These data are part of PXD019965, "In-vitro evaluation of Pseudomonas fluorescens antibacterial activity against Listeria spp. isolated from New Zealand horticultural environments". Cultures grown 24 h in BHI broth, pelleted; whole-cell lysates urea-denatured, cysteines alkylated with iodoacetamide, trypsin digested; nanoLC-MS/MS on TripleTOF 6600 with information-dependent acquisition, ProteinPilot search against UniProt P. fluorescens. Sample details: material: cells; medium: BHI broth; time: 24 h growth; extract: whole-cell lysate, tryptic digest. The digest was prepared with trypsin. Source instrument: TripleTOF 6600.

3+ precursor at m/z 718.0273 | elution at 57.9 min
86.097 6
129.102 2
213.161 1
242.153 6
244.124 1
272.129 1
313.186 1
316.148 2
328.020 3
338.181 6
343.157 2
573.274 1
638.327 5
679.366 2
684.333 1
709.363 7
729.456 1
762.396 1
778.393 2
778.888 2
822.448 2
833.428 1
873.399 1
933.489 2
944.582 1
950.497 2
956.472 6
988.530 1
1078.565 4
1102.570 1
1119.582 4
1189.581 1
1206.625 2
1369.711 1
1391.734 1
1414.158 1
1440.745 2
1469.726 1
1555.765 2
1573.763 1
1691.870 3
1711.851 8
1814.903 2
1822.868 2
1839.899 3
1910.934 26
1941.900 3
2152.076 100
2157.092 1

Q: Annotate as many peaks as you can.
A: y2 (338.18), y5 (638.33), y6 (709.36), y7 (822.45), y8 (950.50), y9 (1078.57), y10 (1206.63), y11 (1369.71), y12 (1440.75), y13 (1555.77), y13++ (778.39), y15 (1711.85), y16 (1839.90), y17 (1910.93), b2 (242.15), b3 (313.19), b17 (1814.90), y8-NH3 (933.49), y10-NH3 (1189.58), y16-NH3 (1822.87), parent (2152.08), immonium L/I (86.10)

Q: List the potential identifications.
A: IQAQGVDAYQQQLAGKDYR - 99%

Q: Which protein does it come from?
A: Bleomycin resistance protein (PS683_02304, A0A5E7F141), residues 70 to 88.

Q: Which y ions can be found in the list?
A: y2, y5, y6, y7, y8, y9, y10, y11, y12, y13, y15, y16 and y17.

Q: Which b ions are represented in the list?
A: b2, b3 and b17.